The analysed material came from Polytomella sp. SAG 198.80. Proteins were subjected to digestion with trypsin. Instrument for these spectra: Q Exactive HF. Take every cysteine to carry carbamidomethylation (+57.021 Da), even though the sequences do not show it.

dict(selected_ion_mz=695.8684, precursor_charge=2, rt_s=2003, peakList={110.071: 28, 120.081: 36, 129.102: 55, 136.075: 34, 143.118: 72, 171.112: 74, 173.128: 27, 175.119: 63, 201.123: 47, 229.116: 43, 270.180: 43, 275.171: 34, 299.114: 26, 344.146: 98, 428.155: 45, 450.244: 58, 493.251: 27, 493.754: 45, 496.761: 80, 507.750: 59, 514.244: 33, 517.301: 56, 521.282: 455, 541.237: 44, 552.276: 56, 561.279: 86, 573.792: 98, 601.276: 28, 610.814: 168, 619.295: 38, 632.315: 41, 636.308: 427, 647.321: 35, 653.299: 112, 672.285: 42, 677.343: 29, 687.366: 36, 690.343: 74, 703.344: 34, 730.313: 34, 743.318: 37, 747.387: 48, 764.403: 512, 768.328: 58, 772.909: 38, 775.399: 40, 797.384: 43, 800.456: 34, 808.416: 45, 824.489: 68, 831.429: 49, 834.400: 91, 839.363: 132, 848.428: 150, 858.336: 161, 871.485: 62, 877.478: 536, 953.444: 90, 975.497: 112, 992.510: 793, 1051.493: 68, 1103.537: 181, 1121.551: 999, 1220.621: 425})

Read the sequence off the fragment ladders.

Precursor m/z = 695.8684, charge = 2+, neutral mass = 1389.722 Da.

Reading from the C-terminal end, the y series starts at water plus a proton (19.018):
y1 175.119: +156.101 = R
y 450.244: +275.125 = a gap consistent with F + Q, or K + M(+15.99)
y 521.282: +71.038 = A
y 636.308: +115.026 = D
y 764.403: +128.095 = K
y 877.478: +113.075 = L/I
y 992.510: +115.032 = D
y 1121.551: +129.041 = E
y 1220.621: +99.070 = V
Remaining mass between the last y ion and MH+: 170.11 = a gap consistent with A + V, or G + L/I

We read the b series from the N-terminus, starting from a proton (1.007):
b2 171.112: +170.105 = a gap consistent with A + V, or G + L/I
b3 270.180: +99.068 = V
b5 514.244: +244.064 = a gap consistent with D + E

What the steps support is [170.105]VEDLKDA[275.125]R; they leave the rest open. L stands for leucine or isoleucine, which have the same mass.

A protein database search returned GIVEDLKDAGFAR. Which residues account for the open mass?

- GI: calculated 170.106, observed 170.105
- GFA: calculated 275.127, observed 275.125
The whole peptide comes to 1389.725 Da, against 1389.722 measured.

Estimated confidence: very high, 99%
Peaks accounted for:
* 120.081 = imm(F)
* 143.118 = a2
* 171.112 = b2
* 175.119 = y1
* 201.123 = int. VE-CO
* 229.116 = int. VE
* 270.180 = b3
* 344.146 = int. VED
* 450.244 = y4
* 496.761 = y9^2
* 514.244 = b5
* 521.282 = y5
* 552.276 = y10-H2O^2
* 561.279 = y10^2
* 610.814 = y11^2
* 636.308 = y6
* 764.403 = y7
* 877.478 = y8
* 975.497 = y9-NH3
* 992.510 = y9
* 1103.537 = y10-H2O
* 1121.551 = y10
* 1220.621 = y11